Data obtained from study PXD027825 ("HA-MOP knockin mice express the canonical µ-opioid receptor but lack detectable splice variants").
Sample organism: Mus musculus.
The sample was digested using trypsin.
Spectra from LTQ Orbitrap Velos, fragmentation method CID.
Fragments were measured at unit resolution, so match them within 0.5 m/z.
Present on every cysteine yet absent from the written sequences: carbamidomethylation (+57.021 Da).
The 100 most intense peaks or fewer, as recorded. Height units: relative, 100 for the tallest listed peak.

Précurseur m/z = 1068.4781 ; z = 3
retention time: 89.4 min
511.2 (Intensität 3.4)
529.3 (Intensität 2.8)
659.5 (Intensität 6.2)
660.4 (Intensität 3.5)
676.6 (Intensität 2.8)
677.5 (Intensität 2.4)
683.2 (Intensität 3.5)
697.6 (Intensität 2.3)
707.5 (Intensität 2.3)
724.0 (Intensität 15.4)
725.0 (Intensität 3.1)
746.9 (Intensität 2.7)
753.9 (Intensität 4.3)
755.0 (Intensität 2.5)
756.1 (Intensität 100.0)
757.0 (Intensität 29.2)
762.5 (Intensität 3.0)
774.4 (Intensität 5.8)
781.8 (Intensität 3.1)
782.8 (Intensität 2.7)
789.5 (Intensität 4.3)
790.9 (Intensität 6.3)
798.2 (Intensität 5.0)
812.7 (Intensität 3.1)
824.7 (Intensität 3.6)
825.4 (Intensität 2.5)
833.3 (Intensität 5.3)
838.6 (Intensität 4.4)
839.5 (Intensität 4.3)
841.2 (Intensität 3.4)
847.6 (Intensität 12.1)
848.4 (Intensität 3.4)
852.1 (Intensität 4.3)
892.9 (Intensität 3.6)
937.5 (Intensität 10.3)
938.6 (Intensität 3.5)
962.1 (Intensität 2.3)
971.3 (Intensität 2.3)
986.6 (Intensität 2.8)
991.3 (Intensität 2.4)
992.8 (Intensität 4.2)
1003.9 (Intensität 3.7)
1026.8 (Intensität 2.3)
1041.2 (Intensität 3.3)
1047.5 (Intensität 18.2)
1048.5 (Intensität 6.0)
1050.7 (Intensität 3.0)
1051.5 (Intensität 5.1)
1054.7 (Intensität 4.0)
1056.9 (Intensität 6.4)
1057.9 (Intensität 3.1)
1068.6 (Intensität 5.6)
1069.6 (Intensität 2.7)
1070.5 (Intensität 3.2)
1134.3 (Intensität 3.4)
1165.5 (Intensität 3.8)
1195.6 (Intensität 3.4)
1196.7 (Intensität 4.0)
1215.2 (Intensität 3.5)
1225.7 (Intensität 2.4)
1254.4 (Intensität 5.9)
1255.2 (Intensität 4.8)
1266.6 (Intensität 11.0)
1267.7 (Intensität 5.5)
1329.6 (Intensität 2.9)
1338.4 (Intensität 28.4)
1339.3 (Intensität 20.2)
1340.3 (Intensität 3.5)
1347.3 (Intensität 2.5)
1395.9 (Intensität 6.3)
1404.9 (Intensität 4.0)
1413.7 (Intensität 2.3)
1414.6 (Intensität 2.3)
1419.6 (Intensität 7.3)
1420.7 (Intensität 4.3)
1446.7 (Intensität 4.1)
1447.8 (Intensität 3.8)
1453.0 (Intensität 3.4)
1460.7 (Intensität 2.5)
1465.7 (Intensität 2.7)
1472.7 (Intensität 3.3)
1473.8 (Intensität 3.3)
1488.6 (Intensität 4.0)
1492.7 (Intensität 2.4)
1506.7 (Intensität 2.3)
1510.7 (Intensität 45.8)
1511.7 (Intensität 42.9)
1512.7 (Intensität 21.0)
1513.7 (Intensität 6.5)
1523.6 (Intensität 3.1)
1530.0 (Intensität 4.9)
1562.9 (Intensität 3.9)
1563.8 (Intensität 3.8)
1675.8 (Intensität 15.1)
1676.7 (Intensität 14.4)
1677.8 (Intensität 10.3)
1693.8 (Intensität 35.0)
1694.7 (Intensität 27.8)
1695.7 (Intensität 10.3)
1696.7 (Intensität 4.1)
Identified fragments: 529.3 b5; 659.5 y5; 756.1 y12^2; 762.5 b14^2; 774.4 y6; 790.9 b15^2; 847.6 b16^2; 937.5 y7; 938.6 y7 M+1; 1051.5 y17^2; 1195.6 y9; 1266.6 y10; 1267.7 y10 M+1; 1338.4 y23^2; 1413.7 y11; 1414.6 y11 M+1; 1472.7 b26^2; 1492.7 y12-18; 1510.7 y12; 1511.7 y12 M+1; 1523.6 b14; 1675.8 b16-18; 1676.7 b16-18 M+1; 1693.8 b16; 1694.7 b16 M+1
Shortlist:
#1 EVANDPAGPHNEYEGIPM(ox)AEEYDYVHLK (near certain)
Mods: oxidation on M18; Chemical formula: C141H203N35O49S; Calculated mass: 3202.4190 Da; Intensity explained: 51%; From protein: Embryonal Fyn-associated substrate (Efs, Q64355); Position in protein: 359-386; Species: Mus musculus; Order not fixed by the main ion series: E1-D5, P6-N11, E12-E14, Y24-H26, L27-K28